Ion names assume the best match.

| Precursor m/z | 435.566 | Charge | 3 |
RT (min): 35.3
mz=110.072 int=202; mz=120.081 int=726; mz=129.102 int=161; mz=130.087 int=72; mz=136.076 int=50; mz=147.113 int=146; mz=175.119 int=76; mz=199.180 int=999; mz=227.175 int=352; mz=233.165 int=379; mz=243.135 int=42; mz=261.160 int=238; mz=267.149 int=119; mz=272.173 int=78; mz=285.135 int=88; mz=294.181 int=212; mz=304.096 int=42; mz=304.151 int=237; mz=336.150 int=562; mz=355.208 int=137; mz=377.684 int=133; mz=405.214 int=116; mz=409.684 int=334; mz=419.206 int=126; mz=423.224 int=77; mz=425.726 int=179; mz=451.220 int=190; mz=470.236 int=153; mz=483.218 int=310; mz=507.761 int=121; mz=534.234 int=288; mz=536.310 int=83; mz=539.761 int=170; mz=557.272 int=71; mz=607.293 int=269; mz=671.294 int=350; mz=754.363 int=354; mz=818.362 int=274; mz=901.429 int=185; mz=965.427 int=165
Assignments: 110.072 is immonium H; 120.081 is immonium F; 175.119 is y1; 199.180 is a2; 227.175 is b2; 233.165 is internal IF-CO; 261.160 is internal IF; 272.173 is y2; 285.135 is internal FH; 304.151 is y5-CH4SO++; 336.150 is y5++; 355.208 is y3-CH4SO; 377.684 is y6-CH4SO++; 409.684 is y6++; 419.206 is y3; 451.220 is y7-CH4SO++; 470.236 is y4-CH4SO; 483.218 is y7++; 507.761 is y8-CH4SO++; 534.234 is y4; 539.761 is y8++; 607.293 is y5-CH4SO; 671.294 is y5; 754.363 is y6-CH4SO; 818.362 is y6; 901.429 is y7-CH4SO; 965.427 is y7
Best match: LLIFFHDM(ox)PR - almost certain, 99%
Modified residues: oxidation on M8 | Molecular formula: C62H93N15O14S | Calculated monoisotopic mass: 1303.6747 Da | Matched intensity: 85% | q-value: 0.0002 | Order not shown by the fragments: none

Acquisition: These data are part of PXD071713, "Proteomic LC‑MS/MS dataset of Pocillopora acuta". Taxon: Pocillopora acuta. Sample conditions: material: whole larvae (pool of 10); time: stage 4 settler. Protein digestion was performed with trypsin. The spectra come from Q Exactive HF, and fragmentation was by HCD.